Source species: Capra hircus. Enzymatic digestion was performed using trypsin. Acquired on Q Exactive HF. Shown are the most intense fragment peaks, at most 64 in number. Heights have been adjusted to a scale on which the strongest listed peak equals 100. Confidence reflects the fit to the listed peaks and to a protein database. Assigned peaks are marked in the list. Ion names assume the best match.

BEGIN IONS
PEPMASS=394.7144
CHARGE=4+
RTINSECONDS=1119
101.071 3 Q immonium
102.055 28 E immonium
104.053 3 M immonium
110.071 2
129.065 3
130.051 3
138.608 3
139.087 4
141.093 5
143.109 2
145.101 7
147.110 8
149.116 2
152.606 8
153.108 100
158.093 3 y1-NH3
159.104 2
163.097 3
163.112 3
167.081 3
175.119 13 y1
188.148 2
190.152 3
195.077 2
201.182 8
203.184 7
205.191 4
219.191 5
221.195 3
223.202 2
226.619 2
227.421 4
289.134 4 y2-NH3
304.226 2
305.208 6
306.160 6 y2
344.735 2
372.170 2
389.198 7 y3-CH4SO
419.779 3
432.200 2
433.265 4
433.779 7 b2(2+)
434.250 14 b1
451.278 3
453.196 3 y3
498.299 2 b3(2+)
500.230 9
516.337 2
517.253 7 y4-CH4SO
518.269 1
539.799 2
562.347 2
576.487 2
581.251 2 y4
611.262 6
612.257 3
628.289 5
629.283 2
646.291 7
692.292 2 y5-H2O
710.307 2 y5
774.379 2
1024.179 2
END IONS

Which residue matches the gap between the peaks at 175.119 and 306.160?
Peak-to-peak difference 131.041; matches methionine (M), residue mass 131.040.

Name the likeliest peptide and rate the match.
(itraq8)-EK(itraq8)EQM(ox)MR
Match confidence: 98%

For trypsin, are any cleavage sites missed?
1 in total, after K2.

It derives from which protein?
FERM domain-containing protein (A0A8C2NYH4), residues 343 to 349 (shared; other genes: 3).